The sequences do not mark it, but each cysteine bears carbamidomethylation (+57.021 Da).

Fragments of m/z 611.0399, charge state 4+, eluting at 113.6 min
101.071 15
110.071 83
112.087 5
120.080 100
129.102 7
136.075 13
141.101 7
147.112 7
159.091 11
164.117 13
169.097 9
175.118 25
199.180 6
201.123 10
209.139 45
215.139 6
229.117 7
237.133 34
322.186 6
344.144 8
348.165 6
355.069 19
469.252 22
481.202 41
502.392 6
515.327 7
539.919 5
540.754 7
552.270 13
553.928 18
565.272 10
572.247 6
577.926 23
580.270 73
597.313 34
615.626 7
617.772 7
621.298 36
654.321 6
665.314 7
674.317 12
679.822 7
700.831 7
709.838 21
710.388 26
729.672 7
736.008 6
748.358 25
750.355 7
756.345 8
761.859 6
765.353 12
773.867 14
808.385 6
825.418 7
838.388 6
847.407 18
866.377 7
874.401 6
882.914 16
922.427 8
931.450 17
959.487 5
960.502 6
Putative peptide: HVEDVPAFQALGSLNDLQFFR and a calcium ion in place of two protons (+37.947 Da), position not fixed by the fragments [very likely, 90%]
Source protein: Zinc-alpha-2-glycoprotein (AZGP1, P25311)
Measured neutral mass: 2440.130 Da
Assignments: 101.071 -> Imm-Q; 110.071 -> Imm-H; 112.087 -> Imm-R-NH3; 120.080 -> Imm-F; 141.101 -> internal PA-CO; 169.097 -> internal PA; 175.118 -> y1; 201.123 -> internal SL; 209.139 -> a2; 229.117 -> internal VE; 237.133 -> b2; 322.186 -> y2; 344.144 -> internal VED; 348.165 -> b3-H2O; 469.252 -> y3; 481.202 -> b4; 580.270 -> b5; 597.313 -> y4; 617.772 -> y10(2+); 665.314 -> y11-H2O(2+); 674.317 -> y11(2+); 700.831 -> y12-H2O(2+); 709.838 -> y12(2+); 710.388 -> y5; 748.358 -> b7; 765.353 -> y13-NH3(2+); 773.867 -> y13(2+); 838.388 -> y14-H2O(2+); 847.407 -> y14(2+); 866.377 -> b16(2+); 874.401 -> y15-NH3(2+); 882.914 -> y15(2+); 922.427 -> y16-H2O(2+); 931.450 -> y16(2+)

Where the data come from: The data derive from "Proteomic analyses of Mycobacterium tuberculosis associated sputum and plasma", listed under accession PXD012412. The study's record names Mycobacterium tuberculosis and Homo sapiens. Digest: trypsin. The fragmentation method was HCD, and the measurements were made on Q Exactive.